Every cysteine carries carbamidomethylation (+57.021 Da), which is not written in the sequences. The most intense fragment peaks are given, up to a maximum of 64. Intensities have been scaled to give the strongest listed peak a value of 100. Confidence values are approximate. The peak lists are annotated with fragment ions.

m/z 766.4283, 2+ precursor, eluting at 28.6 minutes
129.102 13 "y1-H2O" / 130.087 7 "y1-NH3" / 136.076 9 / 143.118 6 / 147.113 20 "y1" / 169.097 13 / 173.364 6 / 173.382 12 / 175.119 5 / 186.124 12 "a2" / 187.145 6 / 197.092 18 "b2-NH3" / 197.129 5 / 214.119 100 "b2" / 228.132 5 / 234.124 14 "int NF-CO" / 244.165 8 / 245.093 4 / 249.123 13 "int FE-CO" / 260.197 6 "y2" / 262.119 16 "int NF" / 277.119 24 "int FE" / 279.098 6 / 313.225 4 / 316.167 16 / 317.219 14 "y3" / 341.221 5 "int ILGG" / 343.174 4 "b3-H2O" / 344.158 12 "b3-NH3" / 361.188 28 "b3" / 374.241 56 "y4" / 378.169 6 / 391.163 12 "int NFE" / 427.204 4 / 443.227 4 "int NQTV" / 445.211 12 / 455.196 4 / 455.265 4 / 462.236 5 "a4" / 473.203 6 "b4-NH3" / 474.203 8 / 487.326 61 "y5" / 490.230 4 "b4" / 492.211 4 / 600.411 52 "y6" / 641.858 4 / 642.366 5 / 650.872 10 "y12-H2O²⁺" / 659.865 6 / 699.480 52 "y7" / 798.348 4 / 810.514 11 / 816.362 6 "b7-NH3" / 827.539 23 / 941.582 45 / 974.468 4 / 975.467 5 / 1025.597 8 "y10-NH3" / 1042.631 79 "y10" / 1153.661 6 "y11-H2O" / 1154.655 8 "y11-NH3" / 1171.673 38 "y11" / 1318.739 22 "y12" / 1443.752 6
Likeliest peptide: VNFENQTVILGGIK - probable; VNFENTQVILGGIK - unlikely
Theoretical neutral mass: 1530.8406 Da
Share of listed intensity explained: 74%
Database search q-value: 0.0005
Neutral mass: 1530.842 Da
Residues whose order the peaks leave open: V1-N2, N5-T7

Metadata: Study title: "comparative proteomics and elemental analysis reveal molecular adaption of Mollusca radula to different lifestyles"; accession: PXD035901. Taxonomy: Acyrthosiphon pisum. The sample: material: radula. Digested with trypsin. Note that the data were acquired on LTQ Orbitrap Velos with HCD fragmentation.